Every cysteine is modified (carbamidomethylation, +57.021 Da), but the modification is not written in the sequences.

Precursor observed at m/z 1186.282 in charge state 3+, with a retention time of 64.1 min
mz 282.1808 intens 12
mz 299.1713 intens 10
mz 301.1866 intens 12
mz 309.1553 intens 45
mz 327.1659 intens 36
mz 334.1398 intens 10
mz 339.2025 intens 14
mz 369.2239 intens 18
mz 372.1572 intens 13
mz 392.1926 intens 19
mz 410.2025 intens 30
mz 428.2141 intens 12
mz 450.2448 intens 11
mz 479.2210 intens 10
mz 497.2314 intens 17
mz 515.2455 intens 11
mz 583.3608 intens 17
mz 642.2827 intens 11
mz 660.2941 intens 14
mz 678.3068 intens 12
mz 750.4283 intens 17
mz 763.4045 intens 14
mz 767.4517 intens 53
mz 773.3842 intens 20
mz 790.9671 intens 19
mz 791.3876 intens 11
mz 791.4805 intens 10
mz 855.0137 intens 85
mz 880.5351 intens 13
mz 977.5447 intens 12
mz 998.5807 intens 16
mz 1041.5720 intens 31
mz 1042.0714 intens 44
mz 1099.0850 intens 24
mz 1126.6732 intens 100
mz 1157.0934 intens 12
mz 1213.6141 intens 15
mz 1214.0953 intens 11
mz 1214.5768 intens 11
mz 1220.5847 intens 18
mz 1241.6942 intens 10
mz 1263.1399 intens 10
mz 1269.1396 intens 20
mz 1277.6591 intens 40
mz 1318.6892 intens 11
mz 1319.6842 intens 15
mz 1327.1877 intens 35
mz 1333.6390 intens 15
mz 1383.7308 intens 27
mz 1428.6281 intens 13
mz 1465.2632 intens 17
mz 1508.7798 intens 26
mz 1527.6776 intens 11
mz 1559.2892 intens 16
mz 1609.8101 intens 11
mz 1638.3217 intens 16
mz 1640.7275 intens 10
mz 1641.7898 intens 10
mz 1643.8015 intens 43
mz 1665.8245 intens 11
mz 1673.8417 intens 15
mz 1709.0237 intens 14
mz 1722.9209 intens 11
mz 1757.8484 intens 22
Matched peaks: 282.1808 b3, 301.1866 y3, 327.1659 int. PAGT, 339.2025 b4, 428.2141 int. PAGTT, 515.2455 int. PAGTTS, 750.4283 y7-NH3, 767.4517 y7, 773.3842 b8-H2O, 791.3876 b8, 855.0137 y15(2+), 880.5351 y8, 1041.5720 y18(2+), 1042.0714 y18(2+)+i, 1099.0850 y19(2+), 1126.6732 y10, 1241.6942 y11, 1269.1396 y22-NH3(2+), 1277.6591 y22(2+), 1318.6892 y23-NH3(2+), 1327.1877 y23(2+), 1383.7308 y24(2+), 1465.2632 y25(2+), 1508.7798 y26(2+), 1559.2892 y27(2+), 1609.8101 y28(2+), 1638.3217 y29(2+), 1673.8417 y30(2+), 1709.0237 y15
Peptide call: IPAGTTSYLVNQDDEEDLRVVDFVIPVNRPGK
Match probability: 99%
Close rivals: none close
Modifications: none
Formula: C157H250N42O52
Monoisotopic mass: 3555.8209 Da
Bonds covered: 17 of 31
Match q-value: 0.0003
Neutral mass: 3555.824 Da

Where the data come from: Protein digestion was performed with trypsin. Fragmentation by HCD.